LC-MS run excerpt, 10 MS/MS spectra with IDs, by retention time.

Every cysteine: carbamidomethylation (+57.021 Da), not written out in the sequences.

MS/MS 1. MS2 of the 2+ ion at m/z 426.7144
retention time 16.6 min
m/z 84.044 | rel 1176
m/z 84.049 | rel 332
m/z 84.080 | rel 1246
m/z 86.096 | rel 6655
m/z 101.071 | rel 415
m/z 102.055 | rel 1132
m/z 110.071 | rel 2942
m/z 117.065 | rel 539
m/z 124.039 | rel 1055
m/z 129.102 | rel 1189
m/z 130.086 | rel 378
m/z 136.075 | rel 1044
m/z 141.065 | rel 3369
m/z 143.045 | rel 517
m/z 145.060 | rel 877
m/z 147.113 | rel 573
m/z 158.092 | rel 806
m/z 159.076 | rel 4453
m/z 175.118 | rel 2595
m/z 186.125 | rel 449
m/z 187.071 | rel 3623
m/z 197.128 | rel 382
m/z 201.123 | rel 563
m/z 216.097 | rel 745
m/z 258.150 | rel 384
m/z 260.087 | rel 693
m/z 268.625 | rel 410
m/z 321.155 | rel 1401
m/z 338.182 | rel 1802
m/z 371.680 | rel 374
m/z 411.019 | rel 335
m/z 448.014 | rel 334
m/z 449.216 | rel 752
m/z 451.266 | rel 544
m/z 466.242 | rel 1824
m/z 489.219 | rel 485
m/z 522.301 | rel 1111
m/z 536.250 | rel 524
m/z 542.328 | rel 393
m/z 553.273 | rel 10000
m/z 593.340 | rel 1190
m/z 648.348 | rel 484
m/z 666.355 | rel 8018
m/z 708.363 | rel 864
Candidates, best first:
1) SGDAALYR, very high
Peak assignments: 175.118 y1, 338.182 y2, 451.266 y3, 522.301 y4, 593.340 y5, 708.363 y6, 145.060 b2, 260.087 b3, 158.092 y1-NH3, 321.155 y2-NH3, 117.065 a2, 86.096 immonium L/I, 136.075 immonium Y

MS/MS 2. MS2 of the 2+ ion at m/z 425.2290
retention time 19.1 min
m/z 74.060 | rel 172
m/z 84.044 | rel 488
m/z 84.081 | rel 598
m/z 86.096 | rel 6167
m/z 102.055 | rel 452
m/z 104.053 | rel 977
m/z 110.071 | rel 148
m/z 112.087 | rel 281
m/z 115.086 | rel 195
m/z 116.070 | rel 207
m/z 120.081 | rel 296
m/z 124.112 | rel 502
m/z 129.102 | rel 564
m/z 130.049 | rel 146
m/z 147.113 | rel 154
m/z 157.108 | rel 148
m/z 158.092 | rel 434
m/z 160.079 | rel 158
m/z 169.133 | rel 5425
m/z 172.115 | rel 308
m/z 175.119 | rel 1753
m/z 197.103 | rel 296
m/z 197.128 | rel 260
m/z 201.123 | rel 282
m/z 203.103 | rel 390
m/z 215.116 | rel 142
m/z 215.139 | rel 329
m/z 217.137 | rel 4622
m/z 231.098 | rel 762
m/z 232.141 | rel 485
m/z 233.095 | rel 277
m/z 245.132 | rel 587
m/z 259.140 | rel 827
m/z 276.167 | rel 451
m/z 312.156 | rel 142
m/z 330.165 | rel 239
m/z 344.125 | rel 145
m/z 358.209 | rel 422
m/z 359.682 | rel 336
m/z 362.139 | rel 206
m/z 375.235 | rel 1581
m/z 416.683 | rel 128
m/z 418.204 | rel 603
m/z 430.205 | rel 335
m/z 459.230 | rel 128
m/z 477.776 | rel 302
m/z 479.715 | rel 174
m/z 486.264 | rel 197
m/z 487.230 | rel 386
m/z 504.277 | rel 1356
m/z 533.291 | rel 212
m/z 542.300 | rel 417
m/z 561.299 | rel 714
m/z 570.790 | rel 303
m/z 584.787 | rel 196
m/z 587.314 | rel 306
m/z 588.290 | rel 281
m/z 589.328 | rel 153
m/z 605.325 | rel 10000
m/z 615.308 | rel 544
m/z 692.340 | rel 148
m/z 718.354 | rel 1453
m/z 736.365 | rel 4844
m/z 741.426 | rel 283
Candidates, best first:
1) IMTEVTR, very high
Peak assignments: 175.119 y1, 276.167 y2, 375.235 y3, 504.277 y4, 605.325 y5, 736.365 y6, 245.132 b2, 157.108 y1-H2O, 158.092 y1-NH3, 259.140 y2-NH3, 358.209 y3-NH3, 486.264 y4-H2O, 587.314 y5-H2O, 718.354 y6-H2O, 359.682 y6-H2O++, 217.137 a2, 201.123 internal VT, 203.103 internal TE-CO, 231.098 internal TE, 233.095 internal MT, 312.156 internal TEV-H2O, 330.165 internal TEV, 344.125 internal MTE-H2O, 362.139 internal MTE, 74.060 immonium T, 84.044 immonium E-H2O, 86.096 immonium L/I, 102.055 immonium E, 104.053 immonium M, 112.087 immonium R-NH3

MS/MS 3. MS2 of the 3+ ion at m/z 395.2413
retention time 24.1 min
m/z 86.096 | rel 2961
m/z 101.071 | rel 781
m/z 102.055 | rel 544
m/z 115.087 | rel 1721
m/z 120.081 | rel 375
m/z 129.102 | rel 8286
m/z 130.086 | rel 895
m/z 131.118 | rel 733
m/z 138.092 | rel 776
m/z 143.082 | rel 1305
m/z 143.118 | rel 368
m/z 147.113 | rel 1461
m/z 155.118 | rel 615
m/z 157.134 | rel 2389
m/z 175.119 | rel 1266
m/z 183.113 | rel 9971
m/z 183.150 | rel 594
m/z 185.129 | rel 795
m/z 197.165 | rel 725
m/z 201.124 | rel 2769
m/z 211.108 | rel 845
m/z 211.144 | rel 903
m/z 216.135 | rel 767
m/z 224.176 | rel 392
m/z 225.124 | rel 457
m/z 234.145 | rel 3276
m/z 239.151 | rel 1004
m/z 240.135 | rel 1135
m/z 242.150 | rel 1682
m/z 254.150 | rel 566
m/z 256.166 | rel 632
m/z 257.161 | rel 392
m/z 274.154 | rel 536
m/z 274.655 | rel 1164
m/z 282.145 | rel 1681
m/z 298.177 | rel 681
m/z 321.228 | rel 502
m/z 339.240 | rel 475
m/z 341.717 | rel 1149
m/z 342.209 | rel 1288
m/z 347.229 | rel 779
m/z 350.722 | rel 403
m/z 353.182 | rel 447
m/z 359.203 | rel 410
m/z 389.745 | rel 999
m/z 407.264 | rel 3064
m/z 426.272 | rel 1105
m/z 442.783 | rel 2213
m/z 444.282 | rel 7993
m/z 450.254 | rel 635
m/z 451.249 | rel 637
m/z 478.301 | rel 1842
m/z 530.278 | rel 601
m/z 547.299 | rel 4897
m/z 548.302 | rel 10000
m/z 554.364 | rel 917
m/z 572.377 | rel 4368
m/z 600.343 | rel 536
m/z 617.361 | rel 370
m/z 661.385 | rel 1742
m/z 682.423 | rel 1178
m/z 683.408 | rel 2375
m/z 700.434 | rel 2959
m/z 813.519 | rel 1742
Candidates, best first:
1) EVAALQKPLSK, very high
Peak assignments: 147.113 y1, 234.145 y2, 347.229 y3, 444.282 y4, 572.377 y5, 700.434 y6, 350.722 y6++, 813.519 y7, 407.264 y7++, 442.783 y8++, 478.301 y9++, 129.102 y1-H2O, 130.086 y1-NH3, 216.135 y2-H2O, 426.272 y4-H2O, 554.364 y5-H2O, 682.423 y6-H2O, 683.408 y6-NH3, 341.717 y6-H2O++, 342.209 y6-NH3++, 211.108 b2-H2O, 282.145 b3-H2O, 353.182 b4-H2O, 102.055 a1, 201.124 a2, 115.087 internal AA-CO, 143.082 internal AA, 157.134 internal AL-CO, 183.150 internal PL-CO, 185.129 internal AL, 211.144 internal PL, 242.150 internal LQ, 256.166 internal AAL, 257.161 internal QK, 298.177 internal PLS, 339.240 internal KPL, 86.096 immonium L/I, 101.071 immonium Q

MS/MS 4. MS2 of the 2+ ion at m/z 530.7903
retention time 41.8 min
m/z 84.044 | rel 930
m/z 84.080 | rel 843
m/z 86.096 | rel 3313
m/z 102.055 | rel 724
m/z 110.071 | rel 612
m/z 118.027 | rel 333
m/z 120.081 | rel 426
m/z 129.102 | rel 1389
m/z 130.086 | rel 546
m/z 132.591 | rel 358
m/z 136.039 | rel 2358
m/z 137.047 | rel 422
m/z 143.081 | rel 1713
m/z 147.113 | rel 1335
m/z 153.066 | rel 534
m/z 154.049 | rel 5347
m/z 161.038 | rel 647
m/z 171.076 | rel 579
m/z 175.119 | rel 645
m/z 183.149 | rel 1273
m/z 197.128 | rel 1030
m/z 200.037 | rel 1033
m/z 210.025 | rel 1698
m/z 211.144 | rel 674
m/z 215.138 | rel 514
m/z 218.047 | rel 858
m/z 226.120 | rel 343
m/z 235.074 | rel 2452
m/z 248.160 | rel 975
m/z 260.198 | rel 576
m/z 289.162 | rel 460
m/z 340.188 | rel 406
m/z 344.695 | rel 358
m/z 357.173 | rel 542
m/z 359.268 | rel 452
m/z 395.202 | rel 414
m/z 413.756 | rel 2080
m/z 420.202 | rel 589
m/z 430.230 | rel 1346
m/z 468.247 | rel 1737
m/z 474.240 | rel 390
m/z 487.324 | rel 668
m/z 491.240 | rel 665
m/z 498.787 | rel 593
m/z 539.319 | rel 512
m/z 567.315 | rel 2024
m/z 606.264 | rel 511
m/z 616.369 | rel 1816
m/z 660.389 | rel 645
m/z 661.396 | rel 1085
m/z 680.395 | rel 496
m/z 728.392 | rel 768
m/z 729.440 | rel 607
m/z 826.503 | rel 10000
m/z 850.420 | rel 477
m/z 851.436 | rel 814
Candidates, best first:
1) SM[Oxidation]PIEQVLK, very high
Peak assignments: 147.113 y1, 260.198 y2, 359.268 y3, 487.324 y4, 616.369 y5, 826.503 y7, 413.756 y7++, 235.074 b2, 129.102 y1-H2O, 130.086 y1-NH3, 171.076 b2-CH4SO, 498.787 precursor-CH4SO++, 340.188 internal PIE, 468.247 internal PIEQ, 567.315 internal PIEQV, 680.395 internal PIEQVL, 84.044 immonium E-H2O, 84.080 immonium K-NH3, 86.096 immonium L/I, 102.055 immonium E

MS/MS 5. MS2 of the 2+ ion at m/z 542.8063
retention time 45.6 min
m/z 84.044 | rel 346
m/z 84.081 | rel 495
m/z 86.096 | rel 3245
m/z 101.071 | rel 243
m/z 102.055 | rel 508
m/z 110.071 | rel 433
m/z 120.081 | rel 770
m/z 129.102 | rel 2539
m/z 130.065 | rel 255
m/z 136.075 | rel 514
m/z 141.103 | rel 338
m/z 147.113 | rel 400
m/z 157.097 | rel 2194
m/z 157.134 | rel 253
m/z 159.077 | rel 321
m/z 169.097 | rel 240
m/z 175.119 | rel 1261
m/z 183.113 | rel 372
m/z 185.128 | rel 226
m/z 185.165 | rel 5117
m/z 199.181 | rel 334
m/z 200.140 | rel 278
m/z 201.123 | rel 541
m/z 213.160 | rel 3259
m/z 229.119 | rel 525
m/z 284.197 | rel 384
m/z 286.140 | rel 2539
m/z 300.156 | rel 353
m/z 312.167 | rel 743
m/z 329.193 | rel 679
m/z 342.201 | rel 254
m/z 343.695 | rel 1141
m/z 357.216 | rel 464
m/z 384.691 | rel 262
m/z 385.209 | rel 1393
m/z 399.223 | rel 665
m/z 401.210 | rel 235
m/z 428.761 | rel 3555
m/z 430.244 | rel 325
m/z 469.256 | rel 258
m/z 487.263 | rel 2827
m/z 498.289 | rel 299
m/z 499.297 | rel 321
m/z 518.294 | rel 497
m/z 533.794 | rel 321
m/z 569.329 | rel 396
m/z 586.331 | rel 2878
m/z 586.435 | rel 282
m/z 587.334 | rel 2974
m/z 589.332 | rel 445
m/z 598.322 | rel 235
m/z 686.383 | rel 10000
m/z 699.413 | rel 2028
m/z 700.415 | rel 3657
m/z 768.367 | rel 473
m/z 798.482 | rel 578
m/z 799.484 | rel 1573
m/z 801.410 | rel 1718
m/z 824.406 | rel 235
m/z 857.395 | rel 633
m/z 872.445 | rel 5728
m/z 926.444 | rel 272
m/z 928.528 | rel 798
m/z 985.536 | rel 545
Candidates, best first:
1) VLADPATLER, very high
Peak assignments: 175.119 y1, 518.294 y4, 589.332 y5, 686.383 y6, 343.695 y6++, 801.410 y7, 401.210 y7++, 872.445 y8, 985.536 y9, 213.160 b2, 284.197 b3, 399.223 b4, 185.165 a2, 533.794 precursor-H2O++, 141.103 internal PA-CO, 157.134 internal LA-CO, 169.097 internal PA, 185.128 internal LA, 300.156 internal LAD, 84.044 immonium E-H2O, 86.096 immonium L/I, 102.055 immonium E
Likely also present: GVEVIVGTPGR/2 at m/z 542.31, with 157.097 b2, 286.140 b3, 329.193 y3, 385.209 b4, 430.244 y4, 487.263 y5, 498.289 b5, 586.331 y6, 699.413 y7, 798.482 y8

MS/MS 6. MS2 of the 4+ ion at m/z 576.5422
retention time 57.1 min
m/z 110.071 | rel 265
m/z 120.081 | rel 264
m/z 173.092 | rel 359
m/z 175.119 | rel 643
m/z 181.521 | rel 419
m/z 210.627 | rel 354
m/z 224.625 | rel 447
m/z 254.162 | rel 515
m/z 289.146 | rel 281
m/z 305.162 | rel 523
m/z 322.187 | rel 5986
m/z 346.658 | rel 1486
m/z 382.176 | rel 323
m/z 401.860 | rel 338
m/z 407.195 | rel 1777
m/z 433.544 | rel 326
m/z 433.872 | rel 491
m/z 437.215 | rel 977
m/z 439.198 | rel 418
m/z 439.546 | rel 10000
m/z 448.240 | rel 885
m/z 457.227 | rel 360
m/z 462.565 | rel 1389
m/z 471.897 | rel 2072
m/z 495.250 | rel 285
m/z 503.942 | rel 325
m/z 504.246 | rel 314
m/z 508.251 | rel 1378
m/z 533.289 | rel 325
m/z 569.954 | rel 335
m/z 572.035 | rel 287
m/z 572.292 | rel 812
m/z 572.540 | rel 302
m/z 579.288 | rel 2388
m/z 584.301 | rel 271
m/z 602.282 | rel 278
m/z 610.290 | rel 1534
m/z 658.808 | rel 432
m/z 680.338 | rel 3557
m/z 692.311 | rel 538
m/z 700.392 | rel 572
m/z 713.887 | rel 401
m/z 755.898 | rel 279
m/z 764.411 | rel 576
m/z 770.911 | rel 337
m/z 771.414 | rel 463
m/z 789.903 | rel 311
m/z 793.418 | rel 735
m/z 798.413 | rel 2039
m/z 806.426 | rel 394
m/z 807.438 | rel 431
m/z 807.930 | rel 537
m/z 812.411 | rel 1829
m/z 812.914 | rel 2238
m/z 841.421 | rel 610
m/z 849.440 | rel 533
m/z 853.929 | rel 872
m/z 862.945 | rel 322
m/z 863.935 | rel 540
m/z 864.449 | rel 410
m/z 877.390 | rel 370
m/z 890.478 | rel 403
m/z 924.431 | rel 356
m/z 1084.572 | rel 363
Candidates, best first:
1) RPGHEDANWRPPPLTAADFR, very high
Peak assignments: 175.119 y1, 322.187 y2, 437.215 y3, 508.251 y4, 579.288 y5, 680.338 y6, 793.418 y7, 890.478 y8, 1084.572 y10, 713.887 y12++, 770.911 y13++, 806.426 y14++, 863.935 y15++, 254.162 b2, 448.240 b4, 224.625 b4++, 289.146 b5++, 692.311 b6, 346.658 b6++, 382.176 b7++, 877.390 b8, 439.198 b8++, 610.290 b10++, 407.195 b10+++, 658.808 b11++, 439.546 b11+++, 471.897 b12+++, 504.246 b13+++, 812.411 b14++, 862.945 b15++, 305.162 y2-NH3, 853.929 b15-H2O++, 572.035 precursor-H2O++++, 572.292 precursor-NH3++++, 173.092 internal TA, 457.227 internal NWR, 110.071 immonium H, 120.081 immonium F, 572.540 precursor-NH3++++ 13C, 771.414 y13++ 13C, 812.914 b14++ 13C

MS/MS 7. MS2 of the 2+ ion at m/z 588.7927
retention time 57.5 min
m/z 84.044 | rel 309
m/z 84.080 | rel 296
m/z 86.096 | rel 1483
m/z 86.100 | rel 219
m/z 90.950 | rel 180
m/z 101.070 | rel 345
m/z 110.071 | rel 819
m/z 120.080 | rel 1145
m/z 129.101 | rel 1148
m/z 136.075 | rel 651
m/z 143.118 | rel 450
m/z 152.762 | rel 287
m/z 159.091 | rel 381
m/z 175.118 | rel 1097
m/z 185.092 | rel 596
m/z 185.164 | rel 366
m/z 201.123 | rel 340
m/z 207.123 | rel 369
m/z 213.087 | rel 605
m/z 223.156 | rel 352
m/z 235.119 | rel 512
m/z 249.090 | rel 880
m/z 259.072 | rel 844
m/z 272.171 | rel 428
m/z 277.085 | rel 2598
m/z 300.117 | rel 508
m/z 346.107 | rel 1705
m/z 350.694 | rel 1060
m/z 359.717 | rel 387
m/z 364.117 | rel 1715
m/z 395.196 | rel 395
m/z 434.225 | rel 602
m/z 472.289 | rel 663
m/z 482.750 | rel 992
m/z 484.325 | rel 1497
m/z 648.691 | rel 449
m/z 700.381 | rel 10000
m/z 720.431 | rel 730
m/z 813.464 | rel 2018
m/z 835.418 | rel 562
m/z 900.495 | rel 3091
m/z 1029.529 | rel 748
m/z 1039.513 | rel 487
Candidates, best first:
1) M[Oxidation]ESLPMSPLR, very high
Peak assignments: 175.118 y1, 472.289 y4, 700.381 y6, 350.694 y6++, 813.464 y7, 900.495 y8, 1029.529 y9, 277.085 b2, 364.117 b3, 213.087 b2-CH4SO, 259.072 b2-H2O, 300.117 b3-CH4SO, 346.107 b3-H2O, 249.090 a2, 185.092 internal SP, 201.123 internal SL, 84.044 immonium E-H2O, 86.096 immonium L/I

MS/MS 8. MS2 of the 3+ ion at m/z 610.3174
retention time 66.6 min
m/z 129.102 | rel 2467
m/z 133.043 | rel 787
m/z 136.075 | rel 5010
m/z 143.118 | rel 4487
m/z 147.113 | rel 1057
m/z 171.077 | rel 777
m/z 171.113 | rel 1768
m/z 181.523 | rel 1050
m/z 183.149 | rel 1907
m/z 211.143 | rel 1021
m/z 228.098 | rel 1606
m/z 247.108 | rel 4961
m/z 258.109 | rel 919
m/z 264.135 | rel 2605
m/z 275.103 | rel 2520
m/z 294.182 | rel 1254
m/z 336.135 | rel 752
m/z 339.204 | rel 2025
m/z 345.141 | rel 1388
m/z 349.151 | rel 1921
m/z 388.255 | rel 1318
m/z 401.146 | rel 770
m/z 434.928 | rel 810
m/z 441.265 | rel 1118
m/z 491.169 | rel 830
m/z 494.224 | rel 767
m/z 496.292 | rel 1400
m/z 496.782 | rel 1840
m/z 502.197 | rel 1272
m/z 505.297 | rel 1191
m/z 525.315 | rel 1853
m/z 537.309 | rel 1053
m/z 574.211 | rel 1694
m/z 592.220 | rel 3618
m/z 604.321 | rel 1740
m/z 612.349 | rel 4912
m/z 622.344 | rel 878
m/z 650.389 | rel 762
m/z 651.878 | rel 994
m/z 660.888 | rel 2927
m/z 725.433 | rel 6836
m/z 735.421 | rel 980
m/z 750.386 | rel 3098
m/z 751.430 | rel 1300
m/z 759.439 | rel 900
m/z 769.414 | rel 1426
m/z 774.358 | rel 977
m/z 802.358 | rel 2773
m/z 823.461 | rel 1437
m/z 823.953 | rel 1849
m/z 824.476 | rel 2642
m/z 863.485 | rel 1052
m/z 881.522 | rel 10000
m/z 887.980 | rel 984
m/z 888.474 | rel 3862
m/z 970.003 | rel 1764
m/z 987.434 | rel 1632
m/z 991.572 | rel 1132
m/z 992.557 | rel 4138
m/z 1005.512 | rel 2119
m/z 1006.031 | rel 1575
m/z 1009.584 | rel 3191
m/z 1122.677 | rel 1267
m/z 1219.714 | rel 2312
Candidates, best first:
1) QYGCTPLQGVLSHQLK, very high
Peak assignments: 147.113 y1, 388.255 y3, 525.315 y4, 612.349 y5, 725.433 y6, 881.522 y8, 441.265 y8++, 1009.584 y9, 505.297 y9++, 1122.677 y10, 1219.714 y11, 660.888 y12++, 769.414 y14++, 349.151 b3, 129.102 y1-H2O, 991.572 y9-H2O, 992.557 y9-NH3, 496.292 y9-H2O++, 496.782 y9-NH3++, 651.878 y12-H2O++, 275.103 b2-NH3, 491.169 b4-H2O, 592.220 b5-H2O, 802.358 b7-H2O, 987.434 b9-H2O, 264.135 a2, 604.321 precursor-H2O+++, 183.149 internal PL-CO, 211.143 internal PL, 339.204 internal PLQ, 133.043 immonium C(cam), 136.075 immonium Y

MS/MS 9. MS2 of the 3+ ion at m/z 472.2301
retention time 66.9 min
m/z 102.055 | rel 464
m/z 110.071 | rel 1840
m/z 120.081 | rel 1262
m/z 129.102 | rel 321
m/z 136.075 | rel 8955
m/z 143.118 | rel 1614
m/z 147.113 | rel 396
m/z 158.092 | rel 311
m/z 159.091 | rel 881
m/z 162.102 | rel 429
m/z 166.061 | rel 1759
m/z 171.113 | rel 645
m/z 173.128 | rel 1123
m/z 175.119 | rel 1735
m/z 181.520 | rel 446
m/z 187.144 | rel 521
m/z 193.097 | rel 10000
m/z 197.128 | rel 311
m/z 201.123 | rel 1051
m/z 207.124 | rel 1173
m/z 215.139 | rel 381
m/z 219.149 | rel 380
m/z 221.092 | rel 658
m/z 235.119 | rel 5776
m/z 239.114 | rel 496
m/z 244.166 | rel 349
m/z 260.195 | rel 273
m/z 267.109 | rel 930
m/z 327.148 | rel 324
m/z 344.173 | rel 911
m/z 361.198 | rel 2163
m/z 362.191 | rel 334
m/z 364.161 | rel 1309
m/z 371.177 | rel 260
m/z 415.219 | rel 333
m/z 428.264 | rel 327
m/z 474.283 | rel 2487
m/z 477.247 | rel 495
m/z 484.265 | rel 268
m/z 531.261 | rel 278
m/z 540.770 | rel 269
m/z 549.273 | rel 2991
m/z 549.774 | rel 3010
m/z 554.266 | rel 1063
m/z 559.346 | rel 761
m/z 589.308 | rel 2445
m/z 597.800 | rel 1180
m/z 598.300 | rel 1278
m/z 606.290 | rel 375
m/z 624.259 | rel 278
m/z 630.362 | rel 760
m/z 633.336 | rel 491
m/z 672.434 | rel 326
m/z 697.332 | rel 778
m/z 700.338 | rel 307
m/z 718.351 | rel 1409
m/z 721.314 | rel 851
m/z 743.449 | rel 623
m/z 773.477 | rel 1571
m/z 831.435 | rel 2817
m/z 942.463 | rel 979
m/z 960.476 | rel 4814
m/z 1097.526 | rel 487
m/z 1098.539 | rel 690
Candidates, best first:
1) GYPHEIEDIWR, very high
Peak assignments: 175.119 y1, 361.198 y2, 474.283 y3, 589.308 y4, 718.351 y5, 831.435 y6, 960.476 y7, 549.273 y8++, 597.800 y9++, 221.092 b2, 697.332 b6, 158.092 y1-NH3, 344.173 y2-NH3, 700.338 y5-H2O, 942.463 y7-H2O, 193.097 a2, 207.124 internal PH-CO, 235.119 internal PH, 239.114 internal HE-CO, 267.109 internal HE, 364.161 internal PHE, 477.247 internal PHEI, 606.290 internal PHEIE, 721.314 internal PHEIED, 102.055 immonium E, 110.071 immonium H, 136.075 immonium Y, 159.091 immonium W, 549.774 y8++ 13C, 598.300 y9++ 13C

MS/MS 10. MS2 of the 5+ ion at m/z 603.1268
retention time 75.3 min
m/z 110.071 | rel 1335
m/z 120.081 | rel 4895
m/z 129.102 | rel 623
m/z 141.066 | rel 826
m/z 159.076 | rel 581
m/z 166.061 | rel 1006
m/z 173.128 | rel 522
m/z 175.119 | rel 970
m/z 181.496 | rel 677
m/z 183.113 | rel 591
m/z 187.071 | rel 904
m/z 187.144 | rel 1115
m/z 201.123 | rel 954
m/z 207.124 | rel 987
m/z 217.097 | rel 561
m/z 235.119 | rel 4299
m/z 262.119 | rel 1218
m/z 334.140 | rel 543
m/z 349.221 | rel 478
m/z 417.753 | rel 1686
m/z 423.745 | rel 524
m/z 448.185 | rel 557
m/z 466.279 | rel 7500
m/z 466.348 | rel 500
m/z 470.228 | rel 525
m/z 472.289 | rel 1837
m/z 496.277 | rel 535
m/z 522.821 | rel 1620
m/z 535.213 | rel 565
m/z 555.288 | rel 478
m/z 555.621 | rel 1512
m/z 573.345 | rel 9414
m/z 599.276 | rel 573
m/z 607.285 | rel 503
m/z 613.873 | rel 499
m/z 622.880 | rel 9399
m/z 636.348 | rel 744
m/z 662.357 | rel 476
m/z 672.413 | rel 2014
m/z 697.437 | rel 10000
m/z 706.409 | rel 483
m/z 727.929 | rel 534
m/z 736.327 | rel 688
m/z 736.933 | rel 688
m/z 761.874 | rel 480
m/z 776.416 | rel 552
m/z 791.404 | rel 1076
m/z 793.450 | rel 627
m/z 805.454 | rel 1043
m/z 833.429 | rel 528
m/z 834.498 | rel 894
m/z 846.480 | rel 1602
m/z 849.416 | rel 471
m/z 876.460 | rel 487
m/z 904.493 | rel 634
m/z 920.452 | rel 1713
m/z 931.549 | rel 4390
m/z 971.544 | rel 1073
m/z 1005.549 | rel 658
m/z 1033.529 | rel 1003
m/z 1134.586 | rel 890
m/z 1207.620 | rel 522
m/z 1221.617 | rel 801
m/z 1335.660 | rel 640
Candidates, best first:
1) ADFNSTLAIHPTAAEEVVTLPHPKPVTR, very high
Peak assignments: 175.119 y1, 472.289 y4, 697.437 y6, 349.221 y6++, 834.498 y7, 417.753 y7++, 931.549 y8, 466.279 y8++, 522.821 y9++, 573.345 y10++, 622.880 y11++, 672.413 y12++, 736.933 y13++, 971.544 y18++, 187.071 b2, 334.140 b3, 448.185 b4, 535.213 b5, 613.873 y11-H2O++, 727.929 y13-H2O++, 159.076 a2, 173.128 internal VT-CO, 183.113 internal VT-H2O, 201.123 internal VT, 207.124 internal HP-CO, 235.119 internal HP, 262.119 internal FN, 470.228 internal PTAAE, 110.071 immonium H, 120.081 immonium F

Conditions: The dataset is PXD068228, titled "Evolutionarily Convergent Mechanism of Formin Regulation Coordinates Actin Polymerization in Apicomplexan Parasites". Sample from Toxoplasma gondii ME49. Bead-bound proteins boiled in reducing buffer, partly separated on 12% Bis-Tris gel, Coomassie-stained, excised, reduced, alkylated, trypsin-digested in gel; 2 h C18 nanoLC on Orbitrap Eclipse, data-dependent HCD MS2. The sample: strain: ME49; extract: in-gel tryptic digest. Proteins were cut into peptides with trypsin. The data come from Orbitrap Eclipse.